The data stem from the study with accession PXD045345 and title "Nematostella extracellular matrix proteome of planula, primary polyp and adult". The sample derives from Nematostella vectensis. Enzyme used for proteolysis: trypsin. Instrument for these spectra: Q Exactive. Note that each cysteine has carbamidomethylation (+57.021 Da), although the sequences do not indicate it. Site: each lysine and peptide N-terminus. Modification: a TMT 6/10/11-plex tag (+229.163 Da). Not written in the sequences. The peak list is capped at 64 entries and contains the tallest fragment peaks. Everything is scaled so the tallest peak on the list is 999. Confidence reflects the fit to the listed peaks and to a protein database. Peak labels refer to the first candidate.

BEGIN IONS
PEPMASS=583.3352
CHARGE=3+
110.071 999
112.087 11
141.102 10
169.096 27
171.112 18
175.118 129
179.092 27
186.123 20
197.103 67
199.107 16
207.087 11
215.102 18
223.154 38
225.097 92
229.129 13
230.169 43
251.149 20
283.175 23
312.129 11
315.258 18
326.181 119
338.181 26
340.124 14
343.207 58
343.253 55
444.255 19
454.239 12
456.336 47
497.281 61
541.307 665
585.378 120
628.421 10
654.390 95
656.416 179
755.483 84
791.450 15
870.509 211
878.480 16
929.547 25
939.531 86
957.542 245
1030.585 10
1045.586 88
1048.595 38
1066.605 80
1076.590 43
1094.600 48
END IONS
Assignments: y1 at 175.12; y3 at 343.21; y4 at 444.26; y5 at 541.31; y6 at 654.39; y7 at 791.45; y8 at 878.48; b1 at 343.25; b2 at 456.34; b3 at 585.38; b4 at 656.42; b5 at 755.48; b6 at 870.51; b7 at 957.54; b8 at 1094.60; y2-NH3 at 229.13; y3-NH3 at 326.18; b7-H2O at 939.53; b8-H2O at 1076.59; a1 at 315.26; a4 at 628.42; a7 at 929.55; a8 at 1066.61; int. PA-CO at 141.10; int. PA at 169.10; int. AV at 171.11; int. SH-CO at 197.10; int. PT at 199.11; int. SH-H2O at 207.09; int. VD at 215.10; int. HI-CO at 223.15; int. SH at 225.10; int. HI at 251.15; int. SHI at 338.18; int. DSH at 340.12; imm. H at 110.07; imm. R-NH3 at 112.09; cleaved tag at 230.17
Likeliest peptide: LLEAVDSHIPTPAR
Match confidence: 99%
Modifications: only the fixed ones | Theoretical neutral mass: 1746.9831 Da | Precursor mass error: +0.4 ppm | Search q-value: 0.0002 | Protein match: Elongation factor Tu (NEMVEDRAFT_v1g229673, A7S8T2) | Location: 202-215 | Measured neutral mass: 1746.984 Da